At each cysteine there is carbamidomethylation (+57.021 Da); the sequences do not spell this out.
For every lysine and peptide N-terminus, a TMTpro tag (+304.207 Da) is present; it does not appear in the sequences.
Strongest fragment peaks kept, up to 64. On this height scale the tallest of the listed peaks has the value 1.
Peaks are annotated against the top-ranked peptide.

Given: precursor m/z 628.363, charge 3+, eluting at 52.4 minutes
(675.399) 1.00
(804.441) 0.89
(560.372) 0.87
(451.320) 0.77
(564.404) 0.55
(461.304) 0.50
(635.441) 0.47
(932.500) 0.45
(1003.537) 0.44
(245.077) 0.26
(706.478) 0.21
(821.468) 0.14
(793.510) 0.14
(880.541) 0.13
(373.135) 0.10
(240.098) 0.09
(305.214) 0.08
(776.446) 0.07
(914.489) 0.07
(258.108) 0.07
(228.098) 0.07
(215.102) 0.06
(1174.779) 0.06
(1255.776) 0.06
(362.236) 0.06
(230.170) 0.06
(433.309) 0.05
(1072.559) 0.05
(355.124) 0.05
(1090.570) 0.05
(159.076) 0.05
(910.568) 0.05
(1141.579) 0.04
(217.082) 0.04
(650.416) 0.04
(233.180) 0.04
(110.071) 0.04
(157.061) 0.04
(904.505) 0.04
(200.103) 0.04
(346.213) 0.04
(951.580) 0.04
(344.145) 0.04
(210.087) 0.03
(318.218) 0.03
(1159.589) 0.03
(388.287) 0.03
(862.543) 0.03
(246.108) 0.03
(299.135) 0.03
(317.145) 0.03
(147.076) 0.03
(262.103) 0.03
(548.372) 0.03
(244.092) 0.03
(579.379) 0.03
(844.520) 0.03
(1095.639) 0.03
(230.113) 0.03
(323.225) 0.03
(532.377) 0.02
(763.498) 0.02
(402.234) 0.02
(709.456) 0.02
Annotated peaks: 159.076 (int AS), 200.103 (int QA), 215.102 (int VD), 217.082 (int DE-CO), 228.098 (int ASS-H2O), 230.113 (int SAA), 240.098 (int EQ-H2O), 245.077 (int DE), 246.108 (int ASS), 258.108 (int EQ), 305.214 (tag ion), 317.145 (int ASSA), 344.145 (int VDE), 355.124 (int DEQ-H2O), 362.236 (b1), 373.135 (int DEQ), 433.309 (a2), 451.320 (y1), 461.304 (b2), 532.377 (a3), 560.372 (b3), 564.404 (y2), 635.441 (y3), 675.399 (b4), 706.478 (y4), 776.446 (a5), 793.510 (y5), 804.441 (b5), 880.541 (y6), 904.505 (a6), 914.489 (b6-H2O), 932.500 (b6), 951.580 (y7), 1003.537 (b7), 1072.559 (b8-H2O), 1090.570 (b8), 1159.589 (b9-H2O)
Match: GVVDEQASSAALK
Confidence: 99%
Other possibilities: -
Mods: only the fixed ones; Measured neutral mass: 1882.067 Da; Residues the ladder does not order: none

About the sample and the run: Sample: Rattus norvegicus. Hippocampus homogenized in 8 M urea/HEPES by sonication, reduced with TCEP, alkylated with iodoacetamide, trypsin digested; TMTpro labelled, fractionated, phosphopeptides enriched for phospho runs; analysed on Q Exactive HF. Experimental condition: material: hippocampus; time: aged (70 weeks old at start); tmt mix: ethanol gavage and water gavage rats; fraction: 22. The digest was prepared with trypsin. The peptides were measured on Q Exactive HF.